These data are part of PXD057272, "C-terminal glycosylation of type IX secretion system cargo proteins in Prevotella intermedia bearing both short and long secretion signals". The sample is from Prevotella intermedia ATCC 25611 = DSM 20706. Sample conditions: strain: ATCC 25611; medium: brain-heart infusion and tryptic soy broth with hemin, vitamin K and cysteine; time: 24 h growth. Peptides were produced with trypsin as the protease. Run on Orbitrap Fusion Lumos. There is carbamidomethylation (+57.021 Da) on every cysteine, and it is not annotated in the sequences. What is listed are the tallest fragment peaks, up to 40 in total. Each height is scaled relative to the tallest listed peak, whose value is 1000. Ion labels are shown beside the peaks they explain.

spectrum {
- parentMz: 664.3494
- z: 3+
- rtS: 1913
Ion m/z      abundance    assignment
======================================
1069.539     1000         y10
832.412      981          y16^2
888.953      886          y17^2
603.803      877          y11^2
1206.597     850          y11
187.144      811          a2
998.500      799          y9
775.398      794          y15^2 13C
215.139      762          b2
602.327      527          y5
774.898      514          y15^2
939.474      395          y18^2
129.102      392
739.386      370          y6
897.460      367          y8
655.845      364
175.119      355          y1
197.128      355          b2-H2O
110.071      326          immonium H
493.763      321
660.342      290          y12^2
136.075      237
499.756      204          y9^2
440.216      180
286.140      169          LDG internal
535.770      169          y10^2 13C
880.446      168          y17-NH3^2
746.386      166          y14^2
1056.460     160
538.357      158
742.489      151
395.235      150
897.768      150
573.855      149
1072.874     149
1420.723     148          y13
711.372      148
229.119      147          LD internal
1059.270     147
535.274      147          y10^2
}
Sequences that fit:
1. LTLDGATIHATSAHGLE[Methyl]NR, probability 85%
Modified residues: methylation on E17
Chemical formula: C84H139N27O29
Calculated mass: 1990.0232 Da
Precursor error: +1.6 ppm
Backbone bonds with an ion: 14 of 18
Stretches of unproven order: S12-A13, G15-N18